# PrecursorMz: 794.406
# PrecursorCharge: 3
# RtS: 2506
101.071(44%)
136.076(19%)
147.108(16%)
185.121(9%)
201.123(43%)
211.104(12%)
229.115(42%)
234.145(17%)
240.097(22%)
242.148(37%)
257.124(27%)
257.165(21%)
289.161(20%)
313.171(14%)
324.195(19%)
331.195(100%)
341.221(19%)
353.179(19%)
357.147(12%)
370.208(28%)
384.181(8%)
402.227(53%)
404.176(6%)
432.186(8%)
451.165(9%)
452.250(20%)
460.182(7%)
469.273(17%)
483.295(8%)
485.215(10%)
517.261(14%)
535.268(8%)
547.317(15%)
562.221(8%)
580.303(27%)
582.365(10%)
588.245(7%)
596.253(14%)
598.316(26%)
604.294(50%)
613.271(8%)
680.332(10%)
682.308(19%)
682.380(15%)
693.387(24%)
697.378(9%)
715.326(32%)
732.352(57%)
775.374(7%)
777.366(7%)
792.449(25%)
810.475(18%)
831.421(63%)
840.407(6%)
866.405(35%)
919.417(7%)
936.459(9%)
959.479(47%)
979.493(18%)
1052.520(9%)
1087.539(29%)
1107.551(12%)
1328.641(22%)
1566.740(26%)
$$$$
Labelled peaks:
234.145 → y2 +SK
331.195 → y3 +P
517.261 → y5 +DA
604.294 → y6 +S
732.352 → y7 +Q
831.421 → y8 +V
959.479 → y9 +Q
1087.539 → y10 +Q
229.115 → b2 +EV
598.316 → b5 +LQQ
810.475 → b7 +LV
715.326 → y7-NH3
535.268 → y10-H2O²⁺
777.366 → y14-H2O²⁺
211.104 → b2-H2O
324.195 → b3-H2O
452.250 → b4-H2O
580.303 → b5-H2O
693.387 → b6-H2O
201.123 → a2
242.148 → LQ internal
257.124 → QQ internal
341.221 → VLQ internal
370.208 → LQQ internal
483.295 → LQQL internal
101.071 → Q immonium
Candidates:
1. EVLQQLVQNNQQQVQSDAPSK | 0.99
Formula: C99H165N31O37
Theoretical neutral mass: 2380.1983 Da
Matched intensity: 59%
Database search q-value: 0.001
Protein match: Vitellogenin (EOD39_13742, A0A662YPA3)
Order not shown by the fragments: E1-V2, L3-Q5, L6-V7, Q8-Q11, D17-A18, S20-K21

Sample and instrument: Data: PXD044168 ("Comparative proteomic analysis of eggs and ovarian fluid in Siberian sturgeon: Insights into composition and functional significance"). The specimen is from Acipenser baerii. Protease used: trypsin. The measurements were made on Orbitrap Exploris 480.